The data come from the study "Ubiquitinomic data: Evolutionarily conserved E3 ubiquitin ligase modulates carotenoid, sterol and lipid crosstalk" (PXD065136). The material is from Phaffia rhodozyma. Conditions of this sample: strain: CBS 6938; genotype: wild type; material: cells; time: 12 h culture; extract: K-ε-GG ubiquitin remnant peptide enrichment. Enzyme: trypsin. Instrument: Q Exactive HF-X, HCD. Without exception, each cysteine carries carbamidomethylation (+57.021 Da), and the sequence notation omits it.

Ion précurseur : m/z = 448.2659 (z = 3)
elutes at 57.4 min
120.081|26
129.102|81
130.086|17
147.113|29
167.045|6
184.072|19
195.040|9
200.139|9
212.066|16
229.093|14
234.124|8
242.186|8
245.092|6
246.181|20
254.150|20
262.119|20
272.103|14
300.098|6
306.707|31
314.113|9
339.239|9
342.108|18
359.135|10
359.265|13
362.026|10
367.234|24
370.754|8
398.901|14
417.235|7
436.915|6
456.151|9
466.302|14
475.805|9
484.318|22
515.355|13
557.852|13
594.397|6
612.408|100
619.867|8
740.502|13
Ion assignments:
mz,ion
147.113,y1 +K
246.181,y2 +V
359.265,y3 +I
515.355,y5 +GV
612.408,y6 +P
306.707,y6^2+
740.502,y7 +K
370.754,y7^2+
484.318,y9^2+ +NL
557.852,y10^2+ +F
229.093,b2 +NN
129.102,y1-18
130.086,y1-17
475.805,y9-17^2+
212.066,b2-17
359.135,b3-17
234.124,internal NF-28
242.186,internal LK
254.150,internal PGV
262.119,internal NF
339.239,internal LKP
367.234,internal PGVI
466.302,internal PGVIV
120.081,F immonium
Best match: NNFNLKPGVIVK, confident, 99%
Modifications: none | Elemental formula: C62H103N17O16 | Monoisotopic mass: 1341.7769 Da | Backbone bonds with an ion: 8 of 11 | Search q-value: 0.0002 | From protein: S-adenosylmethionine synthase (A0A0F7SXZ6) | Residues: 347-358 | Species: Phaffia rhodozyma